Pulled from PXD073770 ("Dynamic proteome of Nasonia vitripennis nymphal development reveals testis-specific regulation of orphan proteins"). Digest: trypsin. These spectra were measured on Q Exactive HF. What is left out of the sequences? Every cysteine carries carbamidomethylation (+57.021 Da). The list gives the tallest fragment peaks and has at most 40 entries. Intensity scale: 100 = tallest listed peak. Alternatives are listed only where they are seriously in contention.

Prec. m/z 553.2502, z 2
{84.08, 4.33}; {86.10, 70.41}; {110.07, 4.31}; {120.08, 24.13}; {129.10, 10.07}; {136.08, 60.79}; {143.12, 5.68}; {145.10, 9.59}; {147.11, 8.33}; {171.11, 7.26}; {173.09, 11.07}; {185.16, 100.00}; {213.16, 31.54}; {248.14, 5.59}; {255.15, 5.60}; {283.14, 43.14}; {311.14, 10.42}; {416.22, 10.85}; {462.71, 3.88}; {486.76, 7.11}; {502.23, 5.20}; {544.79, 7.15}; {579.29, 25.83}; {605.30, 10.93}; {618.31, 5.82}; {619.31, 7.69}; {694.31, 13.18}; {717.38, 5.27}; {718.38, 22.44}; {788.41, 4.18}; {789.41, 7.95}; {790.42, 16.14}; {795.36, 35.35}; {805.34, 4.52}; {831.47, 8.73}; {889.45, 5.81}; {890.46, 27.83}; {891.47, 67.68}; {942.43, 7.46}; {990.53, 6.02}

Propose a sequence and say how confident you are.
YFTDYGSPR
Assignment confidence: near certain

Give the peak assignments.
y(4) 416.22, y(5) 579.29, y(6) 694.31, y(7) 795.36, y(8) 942.43, b(2) 311.14, y(2)-NH3 255.15, y(8)-H2O++ 462.71, a(2) 283.14, imm(F) 120.08, imm(Y) 136.08

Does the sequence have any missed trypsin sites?
Missed sites: 0.